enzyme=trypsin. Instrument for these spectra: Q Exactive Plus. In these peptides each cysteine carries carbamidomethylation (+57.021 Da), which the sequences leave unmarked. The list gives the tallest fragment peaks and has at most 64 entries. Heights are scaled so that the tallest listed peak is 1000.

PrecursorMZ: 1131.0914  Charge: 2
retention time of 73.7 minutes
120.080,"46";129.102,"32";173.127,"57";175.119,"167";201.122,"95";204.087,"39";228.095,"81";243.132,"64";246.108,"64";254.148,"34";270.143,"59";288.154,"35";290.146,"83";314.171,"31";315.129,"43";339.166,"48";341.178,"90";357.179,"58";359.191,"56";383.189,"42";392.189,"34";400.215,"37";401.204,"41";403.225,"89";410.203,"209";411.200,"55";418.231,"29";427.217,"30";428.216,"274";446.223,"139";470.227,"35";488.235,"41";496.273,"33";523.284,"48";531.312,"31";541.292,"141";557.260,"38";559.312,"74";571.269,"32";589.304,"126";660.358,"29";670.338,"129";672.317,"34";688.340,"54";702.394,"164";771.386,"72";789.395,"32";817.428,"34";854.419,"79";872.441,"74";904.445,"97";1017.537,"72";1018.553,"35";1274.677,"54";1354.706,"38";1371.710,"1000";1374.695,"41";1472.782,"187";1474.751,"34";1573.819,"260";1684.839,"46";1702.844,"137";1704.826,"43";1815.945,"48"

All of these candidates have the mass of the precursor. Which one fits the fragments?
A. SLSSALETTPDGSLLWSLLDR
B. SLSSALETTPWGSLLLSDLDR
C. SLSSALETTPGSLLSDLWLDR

SLSSALETTPGSLLSDLWLDR (C). In terms of matched b and y ions, the counts are 15 for A, 15 for B and 20 for C.

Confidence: 0.99
Interpreted peaks: 175.119 (y1 +R) | 290.146 (y2 +D) | 403.225 (y3 +L) | 589.304 (y4 +W) | 702.394 (y5 +L) | 817.428 (y6 +D) | 904.445 (y7 +S) | 1017.537 (y8 +L) | 1274.677 (y11 +GSL) | 1371.710 (y12 +P) | 1472.782 (y13 +T) | 1573.819 (y14 +T) | 1702.844 (y15 +E) | 1815.945 (y16 +L) | 201.122 (b2 +SL) | 288.154 (b3 +S) | 446.223 (b5 +SA) | 559.312 (b6 +L) | 688.340 (b7 +E) | 789.395 (b8 +T) | 1354.706 (y12-NH3) | 1684.839 (y15-H2O) | 270.143 (b3-H2O) | 357.179 (b4-H2O) | 428.216 (b5-H2O) | 541.292 (b6-H2O) | 670.338 (b7-H2O) | 771.386 (b8-H2O) | 872.441 (b9-H2O) | 173.127 (a2) | 418.231 (a5) | 531.312 (a6) | 660.358 (a7) | 228.095 (internal SSA-H2O) | 243.132 (internal LE) | 246.108 (internal SSA) | 314.171 (internal ALE) | 359.191 (internal LSSA) | 401.204 (internal SALE)